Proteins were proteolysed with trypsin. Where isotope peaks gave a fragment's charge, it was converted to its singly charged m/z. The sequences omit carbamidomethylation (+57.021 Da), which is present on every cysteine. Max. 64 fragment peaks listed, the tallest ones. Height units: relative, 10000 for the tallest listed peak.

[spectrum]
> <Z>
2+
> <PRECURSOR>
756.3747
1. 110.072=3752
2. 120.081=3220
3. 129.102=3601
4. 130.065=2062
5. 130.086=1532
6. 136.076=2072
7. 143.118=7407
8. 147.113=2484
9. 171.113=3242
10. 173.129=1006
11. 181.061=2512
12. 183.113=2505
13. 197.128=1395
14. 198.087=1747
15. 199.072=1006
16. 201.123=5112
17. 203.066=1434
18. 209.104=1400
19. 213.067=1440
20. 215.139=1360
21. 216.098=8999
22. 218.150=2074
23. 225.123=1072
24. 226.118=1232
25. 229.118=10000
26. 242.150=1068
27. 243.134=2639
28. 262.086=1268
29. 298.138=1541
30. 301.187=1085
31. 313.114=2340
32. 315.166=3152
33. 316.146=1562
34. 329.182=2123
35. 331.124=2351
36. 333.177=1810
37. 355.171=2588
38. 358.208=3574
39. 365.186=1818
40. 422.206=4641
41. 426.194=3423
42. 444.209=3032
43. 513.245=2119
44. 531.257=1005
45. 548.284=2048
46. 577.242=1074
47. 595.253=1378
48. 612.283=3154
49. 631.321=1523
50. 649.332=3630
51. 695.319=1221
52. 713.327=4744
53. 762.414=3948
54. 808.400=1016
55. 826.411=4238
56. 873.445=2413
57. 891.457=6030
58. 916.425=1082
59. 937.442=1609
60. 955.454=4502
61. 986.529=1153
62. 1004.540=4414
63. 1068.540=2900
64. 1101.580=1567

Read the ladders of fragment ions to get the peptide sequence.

Precursor: m/z 756.3747; charge: 2+; neutral mass: 1510.735 Da.

Beginning at water plus a proton (19.018), read the y ions from the C-terminus:
y1 147.113: +128.095 = K
y2 218.150: +71.037 = A
y3 365.186: +147.036 = M(+15.99)
y4 422.206: +57.020 = G
y5 612.283: +190.077 = W(+3.99)
y6 713.327: +101.044 = T
y7 826.411: +113.084 = L/I
y8 955.454: +129.043 = E
y9 1068.540: +113.086 = L/I
Last y -> MH+ (whole peptide): 443.20 = an unread stretch

From the N-terminus, the b series, with one proton (1.007) as its origin:
b2 229.118: +228.111 = maybe D + L/I, or E + V, or M + P; order not shown
b3 316.146: +87.028 = S
b4 444.209: +128.063 = Q

Partial sequence: [gap 228.111]SQLELTW(+3.99)GM(+15.99)AK. I and L are not distinguished.

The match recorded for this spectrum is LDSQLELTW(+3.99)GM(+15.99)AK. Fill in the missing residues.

228.111 Da is LD, whose residues add up to 228.111.
Peptide mass: 1510.734 Da (calculated).

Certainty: 0.90
Fragment annotation:
b2+	229.118
y8-CH4SO+	891.457
a2+	201.123
y6+	713.327
y4+	422.206
y8+	955.454
y9-CH4SO+	1004.540
y7+	826.411
y7-CH4SO+	762.414
y6-CH4SO+	649.332
y1-H2O+	129.102
y4-CH4SO+	358.208
b4-H2O+	426.194
y5+	612.283
b4+	444.209
y9+	1068.540
y1+	147.113
internal DSQ	331.124
internal DSQ-H2O	313.114
internal SQL	329.182
y2+	218.150
y5-CH4SO+	548.284
y3+	365.186
y8-H2O+	937.442
b3+	316.146
b3-H2O+	298.138
y1-NH3+	130.086
y5-NH3+	595.253
y6-H2O+	695.319
y3-CH4SO+	301.187
y7-H2O+	808.400